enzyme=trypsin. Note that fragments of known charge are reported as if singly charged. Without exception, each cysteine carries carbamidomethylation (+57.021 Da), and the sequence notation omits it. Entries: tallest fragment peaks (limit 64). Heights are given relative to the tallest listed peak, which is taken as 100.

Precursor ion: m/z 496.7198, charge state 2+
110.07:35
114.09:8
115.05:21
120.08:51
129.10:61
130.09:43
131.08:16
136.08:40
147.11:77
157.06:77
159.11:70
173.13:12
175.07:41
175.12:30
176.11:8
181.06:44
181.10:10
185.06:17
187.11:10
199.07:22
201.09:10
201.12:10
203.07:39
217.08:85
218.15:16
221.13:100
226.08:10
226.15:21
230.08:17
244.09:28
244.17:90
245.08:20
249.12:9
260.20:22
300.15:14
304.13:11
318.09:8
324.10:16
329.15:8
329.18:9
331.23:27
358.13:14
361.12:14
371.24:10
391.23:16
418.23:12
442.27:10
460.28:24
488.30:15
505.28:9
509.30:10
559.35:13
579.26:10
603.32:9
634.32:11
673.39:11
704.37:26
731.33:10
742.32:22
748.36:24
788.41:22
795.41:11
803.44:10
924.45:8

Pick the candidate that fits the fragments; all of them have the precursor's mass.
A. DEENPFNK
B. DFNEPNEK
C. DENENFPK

DENENFPK, choice C. Matches (b and y ions) = 4 for A, 1 for B and 7 for C.

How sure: 99%
Matched peaks: 120.08 (imm F), 129.10 (y1-H2O), 130.09 (y1-NH3), 147.11 (y1), 217.08 (a2), 226.15 (y2-H2O), 244.17 (y2), 245.08 (b2), 358.13 (internal-NEN), 391.23 (y3), 505.28 (y4), 634.32 (y5), 731.33 (y6-NH3), 748.36 (y6)